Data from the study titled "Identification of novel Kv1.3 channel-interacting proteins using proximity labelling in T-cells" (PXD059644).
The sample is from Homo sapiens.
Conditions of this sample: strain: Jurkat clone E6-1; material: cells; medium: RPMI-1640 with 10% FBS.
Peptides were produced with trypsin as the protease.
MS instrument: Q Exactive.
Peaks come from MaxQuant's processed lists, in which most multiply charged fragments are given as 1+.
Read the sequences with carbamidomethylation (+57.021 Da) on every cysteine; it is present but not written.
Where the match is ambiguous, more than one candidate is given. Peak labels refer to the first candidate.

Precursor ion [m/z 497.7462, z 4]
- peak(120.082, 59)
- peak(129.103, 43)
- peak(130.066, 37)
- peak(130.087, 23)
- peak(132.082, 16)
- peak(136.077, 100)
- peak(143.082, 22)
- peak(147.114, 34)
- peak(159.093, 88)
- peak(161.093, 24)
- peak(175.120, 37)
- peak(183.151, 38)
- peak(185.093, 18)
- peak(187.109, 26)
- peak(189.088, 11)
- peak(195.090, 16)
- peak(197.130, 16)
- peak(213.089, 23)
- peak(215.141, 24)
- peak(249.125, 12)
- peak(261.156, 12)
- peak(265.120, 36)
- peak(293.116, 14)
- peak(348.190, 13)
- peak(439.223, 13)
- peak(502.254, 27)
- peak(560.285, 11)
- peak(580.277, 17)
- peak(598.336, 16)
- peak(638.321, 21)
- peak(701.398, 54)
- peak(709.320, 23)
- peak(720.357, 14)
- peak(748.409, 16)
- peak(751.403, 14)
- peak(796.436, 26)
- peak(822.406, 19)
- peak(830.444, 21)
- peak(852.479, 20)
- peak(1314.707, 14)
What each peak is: 147.11 [y1 +K], 261.16 [y2 +N], 348.19 [y3 +S], 598.34 [y5 +HL], 796.44 [y7 +PT], 1314.71 [y12], 189.09 [b2 +ST], 129.10 [y1-H2O], 130.09 [y1-NH3], 161.09 [a2], 159.09 [immonium W]
Best candidate: STWSPDPIGHNPTHLSNK
Reliability: fairly high
Other possibilities: none
Mods: none | Molecular formula: C87H130N26O28 | Calculated monoisotopic mass: 1986.9548 Da | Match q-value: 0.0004 | Precursor neutral mass: 1986.956 Da